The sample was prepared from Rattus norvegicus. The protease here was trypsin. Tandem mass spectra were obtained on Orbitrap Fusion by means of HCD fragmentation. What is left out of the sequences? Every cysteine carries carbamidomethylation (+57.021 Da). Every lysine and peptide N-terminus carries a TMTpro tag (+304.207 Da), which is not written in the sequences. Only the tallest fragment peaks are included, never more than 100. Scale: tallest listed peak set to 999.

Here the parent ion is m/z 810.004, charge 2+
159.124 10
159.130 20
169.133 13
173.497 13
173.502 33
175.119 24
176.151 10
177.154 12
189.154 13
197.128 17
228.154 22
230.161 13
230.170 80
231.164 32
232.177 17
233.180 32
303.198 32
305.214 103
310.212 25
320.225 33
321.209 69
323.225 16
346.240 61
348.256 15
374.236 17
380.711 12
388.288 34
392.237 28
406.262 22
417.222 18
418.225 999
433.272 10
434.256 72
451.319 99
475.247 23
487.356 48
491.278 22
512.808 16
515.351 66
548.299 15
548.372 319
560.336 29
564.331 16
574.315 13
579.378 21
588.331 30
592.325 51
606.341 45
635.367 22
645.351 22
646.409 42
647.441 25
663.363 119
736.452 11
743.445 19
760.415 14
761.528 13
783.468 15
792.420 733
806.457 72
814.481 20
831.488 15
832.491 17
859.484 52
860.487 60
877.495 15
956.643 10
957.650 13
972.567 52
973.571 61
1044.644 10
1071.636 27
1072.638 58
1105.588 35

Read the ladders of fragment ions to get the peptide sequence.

Precursor record: m/z 810.004 | charge 2+ | neutral mass 1617.993 Da.

y series | from C-terminus | start H2O + H+ (19.018):
y1 451.319: +432.301 = K(+304.21)
y2 548.372: +97.053 = P
y3 647.441: +99.069 = V
y 956.643: +309.202 = residues left unassigned
Between the last y ion and the whole peptide (MH+): 662.36 = residues left unassigned

b ladder, read from the N-terminal end, beginning with a proton (1.007):
b1 434.256: +433.249 = E with the terminal +304.21
b2 491.278: +57.022 = G
b3 592.325: +101.047 = T
b4 663.363: +71.038 = A
b5 760.415: +97.052 = P
b6 859.484: +99.069 = V
b7 972.567: +113.083 = L/I
b8 1071.636: +99.069 = V
Last b -> MH+ - H2O (whole peptide): 529.35 = possibly K(+304.21) + P (order not shown)

EGTAPVLVPK is the matched peptide, and its calculated mass is 1617.995 Da. These steps cannot tell L from I.

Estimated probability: 99%
Peak labels:
451.319,y1
548.372,y2
647.441,y3
956.643,y6
434.256,b1
491.278,b2
592.325,b3
663.363,b4
760.415,b5
859.484,b6
972.567,b7
1071.636,b8
574.315,b3-H2O
645.351,b4-H2O
406.262,a1
564.331,a3
635.367,a4
831.488,a6
310.212,PVL internal
305.214,cleaved tag
973.571,b7 iso1